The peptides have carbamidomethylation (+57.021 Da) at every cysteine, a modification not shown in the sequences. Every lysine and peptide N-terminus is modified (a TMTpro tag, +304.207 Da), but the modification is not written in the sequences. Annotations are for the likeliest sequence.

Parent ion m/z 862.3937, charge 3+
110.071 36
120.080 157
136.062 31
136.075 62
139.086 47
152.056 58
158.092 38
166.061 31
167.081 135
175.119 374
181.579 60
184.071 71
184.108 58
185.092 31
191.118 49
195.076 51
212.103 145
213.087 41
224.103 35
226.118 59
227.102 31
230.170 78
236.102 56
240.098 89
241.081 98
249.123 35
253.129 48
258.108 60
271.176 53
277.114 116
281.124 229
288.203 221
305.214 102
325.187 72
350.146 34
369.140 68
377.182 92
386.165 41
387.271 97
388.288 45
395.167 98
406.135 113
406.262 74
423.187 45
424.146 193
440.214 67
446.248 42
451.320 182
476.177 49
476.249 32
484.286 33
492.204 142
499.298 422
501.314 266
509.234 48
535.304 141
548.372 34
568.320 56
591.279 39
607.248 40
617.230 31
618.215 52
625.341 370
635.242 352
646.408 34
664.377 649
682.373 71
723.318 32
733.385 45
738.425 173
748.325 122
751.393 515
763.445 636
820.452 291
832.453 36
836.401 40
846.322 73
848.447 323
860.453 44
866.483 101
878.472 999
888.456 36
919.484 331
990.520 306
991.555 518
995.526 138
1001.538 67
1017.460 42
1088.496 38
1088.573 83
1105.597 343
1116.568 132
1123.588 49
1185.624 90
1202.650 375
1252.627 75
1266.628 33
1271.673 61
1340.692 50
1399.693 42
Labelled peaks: 175.119: y1 +R; 499.298: y4 +PQV; 723.318: y6 +GS[Phospho]; 836.401: y7 +L; 406.262: b1 +T; 535.304: b2 +E; 682.373: b3 +F; 1017.460: b6 +S[Phospho]PA; 1088.496: b7 +A; 158.092: y1-NH3; 568.320: y5-H3PO4; 625.341: y6-H3PO4; 738.425: y7-H3PO4; 866.483: y8-H3PO4; 995.526: y9-H3PO4; 1123.588: y10-H3PO4; 1252.627: y11-H3PO4; 1399.693: y12-H3PO4; 751.393: b4-H3PO4; 848.447: b5-H3PO4; 919.484: b6-H3PO4; 990.520: b7-H3PO4; 1266.628: b9-H3PO4; 325.187: int(PQV); 386.165: int(QEQ); 120.080: immonium F; 305.214: intact tag
Ranked matches:
* TEFS[Phospho]PAAFEQEQLGS[Phospho]PQVR (prob. 99%)
Molecular formula: C101[13C]7H168N26[15N]2O41P2
Calculated monoisotopic mass: 2584.1573 Da
Precursor mass error: +0.8 ppm
From protein: Mastermind-like protein 1 (Maml1, Q6T264)
Precursor neutral mass: 2584.159 Da

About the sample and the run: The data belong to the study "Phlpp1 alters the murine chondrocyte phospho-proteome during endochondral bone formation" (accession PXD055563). Material from Mus musculus was analysed. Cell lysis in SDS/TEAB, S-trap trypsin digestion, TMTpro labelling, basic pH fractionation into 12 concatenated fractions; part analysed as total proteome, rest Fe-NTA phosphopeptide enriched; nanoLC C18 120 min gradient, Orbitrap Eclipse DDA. Conditions of this sample: material: chondrocytes; extract: phosphopeptide enriched (Fe-NTA); fraction: 07. Digestion: trypsin.